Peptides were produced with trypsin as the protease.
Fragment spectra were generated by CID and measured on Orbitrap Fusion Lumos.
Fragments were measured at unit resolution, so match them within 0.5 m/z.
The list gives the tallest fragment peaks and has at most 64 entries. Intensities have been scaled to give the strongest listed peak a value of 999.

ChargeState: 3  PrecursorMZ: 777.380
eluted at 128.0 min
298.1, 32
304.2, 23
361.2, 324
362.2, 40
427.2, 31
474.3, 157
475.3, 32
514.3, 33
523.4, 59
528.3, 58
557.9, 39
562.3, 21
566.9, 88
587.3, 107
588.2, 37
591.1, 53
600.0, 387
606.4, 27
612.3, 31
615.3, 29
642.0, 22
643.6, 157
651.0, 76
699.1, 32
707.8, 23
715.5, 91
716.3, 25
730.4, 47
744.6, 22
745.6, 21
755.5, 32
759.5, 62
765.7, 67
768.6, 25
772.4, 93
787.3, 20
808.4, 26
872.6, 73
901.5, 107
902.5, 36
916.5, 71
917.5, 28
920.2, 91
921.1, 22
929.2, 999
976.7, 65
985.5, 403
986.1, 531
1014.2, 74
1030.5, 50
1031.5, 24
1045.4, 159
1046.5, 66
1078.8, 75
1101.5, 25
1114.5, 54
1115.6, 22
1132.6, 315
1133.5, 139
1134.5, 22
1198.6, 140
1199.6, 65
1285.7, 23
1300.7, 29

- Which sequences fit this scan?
  #1 [TMT6plex]-VAQSDGEESPAEEGQLLGER, probability 99%

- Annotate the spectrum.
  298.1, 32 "?"
304.2, 23 "y2"
361.2, 324 "y3"
362.2, 40 "y3+i"
427.2, 31 "?"
474.3, 157 "y4"
475.3, 32 "y4+i"
514.3, 33 "?"
523.4, 59 "?"
528.3, 58 "b3"
557.9, 39 "?"
562.3, 21 "?"
566.9, 88 "b9²⁺"
587.3, 107 "y5"
588.2, 37 "y5+i"
591.1, 53 "?"
600.0, 387 "y11²⁺"
606.4, 27 "?"
612.3, 31 "?"
615.3, 29 "?"
642.0, 22 "?"
643.6, 157 "y12²⁺"
651.0, 76 "b11²⁺"
699.1, 32 "?"
707.8, 23 "y13²⁺"
715.5, 91 "y6"
716.3, 25 "y6+i"
730.4, 47 "b5"
744.6, 22 "?"
745.6, 21 "?"
755.5, 32 "?"
759.5, 62 "?"
765.7, 67 "?"
768.6, 25 "?"
772.4, 93 "y7"
787.3, 20 "?"
808.4, 26 "b14²⁺"
872.6, 73 "?"
901.5, 107 "y8"
902.5, 36 "y8+i"
916.5, 71 "b7"
917.5, 28 "b7+i"
920.2, 91 "b16-H2O²⁺"
921.1, 22 "?"
929.2, 999 "b16²⁺"
976.7, 65 "?"
985.5, 403 "b17²⁺"
986.1, 531 "?"
1014.2, 74 "?"
1030.5, 50 "y9"
1031.5, 24 "y9+i"
1045.4, 159 "b8"
1046.5, 66 "b8+i"
1078.8, 75 "?"
1101.5, 25 "y10"
1114.5, 54 "b9-H2O"
1115.6, 22 "?"
1132.6, 315 "b9"
1133.5, 139 "b9+i"
1134.5, 22 "?"
1198.6, 140 "y11"
1199.6, 65 "y11+i"
1285.7, 23 "y12"
1300.7, 29 "b11"